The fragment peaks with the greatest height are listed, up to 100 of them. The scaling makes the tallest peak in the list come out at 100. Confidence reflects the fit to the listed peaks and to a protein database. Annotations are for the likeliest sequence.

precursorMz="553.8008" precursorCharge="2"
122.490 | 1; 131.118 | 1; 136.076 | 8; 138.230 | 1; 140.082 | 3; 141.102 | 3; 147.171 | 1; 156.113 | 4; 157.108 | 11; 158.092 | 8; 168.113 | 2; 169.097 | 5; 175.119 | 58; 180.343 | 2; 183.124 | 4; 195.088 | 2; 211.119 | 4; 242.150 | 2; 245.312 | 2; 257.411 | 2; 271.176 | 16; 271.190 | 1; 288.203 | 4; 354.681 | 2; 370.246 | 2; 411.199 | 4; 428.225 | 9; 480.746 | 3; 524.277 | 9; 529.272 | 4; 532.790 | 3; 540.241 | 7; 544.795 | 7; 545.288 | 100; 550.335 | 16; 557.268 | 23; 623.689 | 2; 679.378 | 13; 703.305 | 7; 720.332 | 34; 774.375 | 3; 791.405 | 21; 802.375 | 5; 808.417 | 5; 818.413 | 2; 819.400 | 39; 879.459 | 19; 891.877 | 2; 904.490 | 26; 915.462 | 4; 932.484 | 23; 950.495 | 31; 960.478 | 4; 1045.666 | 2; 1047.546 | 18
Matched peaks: 175.119 is y1 | 288.203 is y2 | 550.335 is y4 | 679.378 is y5 | 808.417 is y6 | 879.459 is y7 | 950.495 is y8 | 428.225 is b4 | 557.268 is b5 | 720.332 is b6 | 819.400 is b7 | 932.484 is b8 | 157.108 is y1-H2O | 158.092 is y1-NH3 | 271.176 is y2-NH3 | 370.246 is y3-NH3 | 211.119 is b2-NH3 | 411.199 is b4-NH3 | 540.241 is b5-NH3 | 703.305 is b6-NH3 | 802.375 is b7-NH3 | 915.462 is b8-NH3 | 271.190 is a3 | 529.272 is a5 | 791.405 is a7 | 904.490 is a8 | 544.795 is parent-H2O^2 | 545.288 is parent-NH3^2 | 136.076 is immonium Y
Plausible peptides:
  RAAEEYVLR (secure, 99%)
Modifications: none | Chemical formula: C48H79N15O15 | Theoretical neutral mass: 1105.5880 Da | Share of listed intensity explained: 86% | Order not fixed by the main ion series: none

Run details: Protein digestion was performed with trypsin. Data were collected on Orbitrap Fusion.